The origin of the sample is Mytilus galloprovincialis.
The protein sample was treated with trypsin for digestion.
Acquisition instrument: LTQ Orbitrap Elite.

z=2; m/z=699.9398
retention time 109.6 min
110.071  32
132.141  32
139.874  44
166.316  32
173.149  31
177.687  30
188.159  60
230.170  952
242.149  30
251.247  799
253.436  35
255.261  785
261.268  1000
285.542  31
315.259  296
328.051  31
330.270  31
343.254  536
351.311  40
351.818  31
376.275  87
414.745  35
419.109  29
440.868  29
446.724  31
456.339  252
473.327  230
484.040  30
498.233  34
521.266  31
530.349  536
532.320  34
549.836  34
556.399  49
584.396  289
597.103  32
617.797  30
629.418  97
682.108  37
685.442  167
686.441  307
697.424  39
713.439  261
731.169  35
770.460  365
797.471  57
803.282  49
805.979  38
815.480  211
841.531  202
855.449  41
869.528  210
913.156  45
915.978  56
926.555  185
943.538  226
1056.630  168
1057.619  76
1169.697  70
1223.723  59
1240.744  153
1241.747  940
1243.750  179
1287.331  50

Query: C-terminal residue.
Residue: lysine (K).

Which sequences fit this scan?
[+229.1629]-LLQEGVGPK[+229.1629]
Confidence in the match: secure

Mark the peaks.
intact tag at 230.170, a(1) at 315.259, b(1) at 343.254, y(1) at 376.275, b(2) at 456.339, y(2) at 473.327, y(3) at 530.349, a(3) at 556.399, b(3) at 584.396, y(4) at 629.418, a(4) at 685.442, y(5) at 686.441, b(4) at 713.439, b(5) at 770.460, y(6)-H2O at 797.471, y(6) at 815.480, a(6) at 841.531, b(6) at 869.528, b(7) at 926.555, y(7) at 943.538, y(8) at 1056.630

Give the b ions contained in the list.
b1, b2, b3, b4, b5, b6 and b7.

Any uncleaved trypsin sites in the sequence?
No.